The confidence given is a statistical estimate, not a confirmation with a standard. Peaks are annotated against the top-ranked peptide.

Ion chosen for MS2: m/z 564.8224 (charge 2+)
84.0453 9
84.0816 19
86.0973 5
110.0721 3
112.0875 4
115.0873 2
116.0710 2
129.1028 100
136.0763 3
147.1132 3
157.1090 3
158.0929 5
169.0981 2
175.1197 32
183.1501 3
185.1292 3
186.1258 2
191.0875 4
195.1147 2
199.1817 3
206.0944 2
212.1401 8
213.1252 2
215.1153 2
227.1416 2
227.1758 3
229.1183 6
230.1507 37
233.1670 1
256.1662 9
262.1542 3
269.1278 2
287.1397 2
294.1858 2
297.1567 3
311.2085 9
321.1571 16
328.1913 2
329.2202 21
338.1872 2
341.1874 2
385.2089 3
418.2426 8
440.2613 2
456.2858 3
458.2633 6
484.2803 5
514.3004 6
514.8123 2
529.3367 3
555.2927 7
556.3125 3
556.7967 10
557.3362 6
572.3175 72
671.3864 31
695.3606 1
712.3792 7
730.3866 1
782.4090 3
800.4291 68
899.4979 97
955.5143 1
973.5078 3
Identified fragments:
175.12 y1 +R
572.32 y5
671.39 y6 +V
800.43 y7 +E
899.50 y8 +V
514.30 y9++ +K
230.15 b2 +TK
329.22 b3 +V
458.26 b4 +E
557.34 b5 +V
157.11 y1-H2O
158.09 y1-NH3
555.29 y5-NH3
212.14 b2-H2O
213.13 b2-NH3
311.21 b3-H2O
418.24 b8-H2O++
529.34 a5
556.31 precursor-NH3++
169.10 internal PA
229.12 internal VE
297.16 internal PAQ
456.29 internal KVEV
84.05 imm E-H2O
84.08 imm K-NH3
112.09 imm R-NH3
Top hit: TKVEVPAQTR (very high, 99%)
Mods: none
Formula: C48H85N15O16
Matched intensity: 68%
Backbone bonds with an ion: 6 of 9
Measured neutral mass: 1127.630 Da

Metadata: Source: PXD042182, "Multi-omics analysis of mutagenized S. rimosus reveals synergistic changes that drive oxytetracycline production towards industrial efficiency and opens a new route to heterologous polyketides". The sample is from Streptomyces rimosus subsp. rimosus. Recorded for this sample: material: cells. Enzymatic digestion was performed using trypsin. Measured on Q Exactive HF. The software merged each recognised isotope cluster into one peak at charge 1.